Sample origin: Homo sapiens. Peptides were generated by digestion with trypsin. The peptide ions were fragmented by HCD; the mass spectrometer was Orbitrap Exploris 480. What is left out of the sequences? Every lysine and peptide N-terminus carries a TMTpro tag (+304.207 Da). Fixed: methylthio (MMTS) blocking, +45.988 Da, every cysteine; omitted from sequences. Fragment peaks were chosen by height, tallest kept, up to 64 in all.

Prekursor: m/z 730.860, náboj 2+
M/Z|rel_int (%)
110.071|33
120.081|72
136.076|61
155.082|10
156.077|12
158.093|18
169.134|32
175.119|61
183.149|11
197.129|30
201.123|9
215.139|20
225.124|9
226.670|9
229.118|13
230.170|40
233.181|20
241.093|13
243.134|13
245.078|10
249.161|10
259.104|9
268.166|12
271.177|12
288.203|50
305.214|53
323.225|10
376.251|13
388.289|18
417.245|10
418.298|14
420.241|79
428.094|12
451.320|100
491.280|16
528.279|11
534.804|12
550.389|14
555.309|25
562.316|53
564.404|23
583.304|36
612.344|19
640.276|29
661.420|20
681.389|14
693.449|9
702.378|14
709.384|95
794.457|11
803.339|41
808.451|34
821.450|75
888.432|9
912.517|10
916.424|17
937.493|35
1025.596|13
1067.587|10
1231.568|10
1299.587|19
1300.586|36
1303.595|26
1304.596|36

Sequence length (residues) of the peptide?
9 residues long.

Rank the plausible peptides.
ACDYIQELR, probability 99%

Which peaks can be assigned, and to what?
m/z 136.076: immonium Y
m/z 158.093: y1-NH3
m/z 175.119: y1
m/z 271.177: y2-NH3
m/z 288.203: y2
m/z 305.214: tag ion
m/z 376.251: b1
m/z 417.245: y3
m/z 428.094: int. CDY
m/z 528.279: y4-NH3
m/z 640.276: b3
m/z 803.339: b4
m/z 821.450: y6
m/z 888.432: a5
m/z 916.424: b5

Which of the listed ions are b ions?
b1, b3, b4 and b5.

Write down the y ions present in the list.
y1, y2, y3 and y6.

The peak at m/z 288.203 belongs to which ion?
The signal at m/z 288.203 corresponds to y2, namely the last 2 residues (LR), charge 1+.

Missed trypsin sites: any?
None present.